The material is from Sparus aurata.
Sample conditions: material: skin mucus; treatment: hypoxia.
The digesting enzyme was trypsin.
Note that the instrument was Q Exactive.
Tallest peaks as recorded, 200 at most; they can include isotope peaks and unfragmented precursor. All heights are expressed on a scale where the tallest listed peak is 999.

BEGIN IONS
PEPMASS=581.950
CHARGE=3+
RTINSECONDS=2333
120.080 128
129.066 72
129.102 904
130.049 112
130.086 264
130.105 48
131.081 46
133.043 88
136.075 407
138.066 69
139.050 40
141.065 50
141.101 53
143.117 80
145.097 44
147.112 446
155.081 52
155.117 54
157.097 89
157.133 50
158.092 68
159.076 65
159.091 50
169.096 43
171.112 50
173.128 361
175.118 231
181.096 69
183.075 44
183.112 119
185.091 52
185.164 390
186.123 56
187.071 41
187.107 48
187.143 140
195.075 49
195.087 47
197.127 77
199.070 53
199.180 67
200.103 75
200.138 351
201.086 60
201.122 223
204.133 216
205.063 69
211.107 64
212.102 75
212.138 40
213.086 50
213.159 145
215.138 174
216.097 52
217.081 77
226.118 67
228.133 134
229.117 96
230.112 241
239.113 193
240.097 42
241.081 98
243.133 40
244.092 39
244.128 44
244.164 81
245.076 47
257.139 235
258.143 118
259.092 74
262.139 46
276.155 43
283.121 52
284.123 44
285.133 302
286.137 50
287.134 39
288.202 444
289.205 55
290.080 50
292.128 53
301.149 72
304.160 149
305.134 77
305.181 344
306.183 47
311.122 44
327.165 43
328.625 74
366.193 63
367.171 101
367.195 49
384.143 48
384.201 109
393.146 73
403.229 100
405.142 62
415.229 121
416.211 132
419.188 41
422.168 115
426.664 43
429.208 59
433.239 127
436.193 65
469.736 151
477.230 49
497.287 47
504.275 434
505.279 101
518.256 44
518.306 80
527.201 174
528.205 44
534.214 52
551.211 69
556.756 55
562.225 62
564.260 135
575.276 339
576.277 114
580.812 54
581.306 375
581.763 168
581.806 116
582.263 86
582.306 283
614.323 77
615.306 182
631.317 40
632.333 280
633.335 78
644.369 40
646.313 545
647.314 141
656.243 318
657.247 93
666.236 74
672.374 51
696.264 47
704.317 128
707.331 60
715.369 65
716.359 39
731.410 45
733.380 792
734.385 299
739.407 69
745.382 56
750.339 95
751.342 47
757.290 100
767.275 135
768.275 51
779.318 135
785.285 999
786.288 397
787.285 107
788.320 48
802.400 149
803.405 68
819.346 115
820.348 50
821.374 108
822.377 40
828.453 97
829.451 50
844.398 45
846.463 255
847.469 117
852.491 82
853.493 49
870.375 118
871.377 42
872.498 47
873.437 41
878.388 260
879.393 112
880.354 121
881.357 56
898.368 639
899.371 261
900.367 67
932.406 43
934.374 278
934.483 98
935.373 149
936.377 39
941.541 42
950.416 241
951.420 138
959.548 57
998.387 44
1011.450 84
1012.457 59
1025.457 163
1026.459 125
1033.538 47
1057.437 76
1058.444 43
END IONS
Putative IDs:
- HTQC[Carbamidomethyl]EELLTQAQTGK (99%)
Chemical formula: C71H118N22O27S | Theoretical neutral mass: 1742.8257 Da | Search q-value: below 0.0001 | Precursor neutral mass: 1742.828 Da | Stretches of unproven order: H1-T2
Interpreted peaks: b(6) = 785.285; y(1)-18 = 129.102; y(7) = 733.380; b(7) = 898.368; y(1) = 147.112; y(5) = 504.275; b(6) 13C = 786.288; y(3) = 305.181; b(5) = 656.243; y(7) 13C = 734.385; y(6) = 632.333; y(1)-17 = 130.086; b(7) 13C = 899.371; y(8) = 846.463; y(2) = 204.133; b(2) = 239.113; y(6)-17 = 615.306; b(4) = 527.201; b(6)-18 = 767.275; y(4)-17 = 416.211; y(4) = 433.239; b(7)-18 = 880.354; y(4)-18 = 415.229; a(7) = 870.375; y(8) 13C = 847.469; b(6) 13C2 = 787.285; b(3) = 367.171; y(5) 13C = 505.279; a(6) = 757.290; y(8)-18 = 828.453; b(5) 13C = 657.247; imm. C(cam) = 133.043; b(8) = 1011.450; y(6) 13C = 633.335; y(6)-18 = 614.323; b(5)(2+) = 328.625; b(6)(2+) = 393.146; int TQA = 301.149; b(7) 13C2 = 900.367; y(7)-18 = 715.369; b(8) 13C = 1012.457; int TQAQ = 429.208; y(9) = 959.548; b(7)-18 13C = 881.357; y(2)-18 = 186.123; b(9)(2+) = 556.756; b(6)-18 13C = 768.275; y(8)-18 13C = 829.451; b(6)-18(2+) = 384.143; y(2)-17 = 187.107; y(1)-18 13C = 130.105; y(3) 13C = 306.183; b(4) 13C = 528.205; y(5)-17(2+) = 244.128; a(7) 13C = 871.377; y(9)-18 = 941.541; int QTG = 287.134; y(7)-17 = 716.359
Looks chimeric with: HFVLDEC[Carbamidomethyl]DK [z=2] - y(2) = 262.139; b(2) = 285.133; b(3) = 384.201; y(3) = 422.168; b(4) = 497.287; y(4) = 551.211; y(5) = 666.236; y(6) = 779.318; y(7) = 878.388; y(8) = 1025.457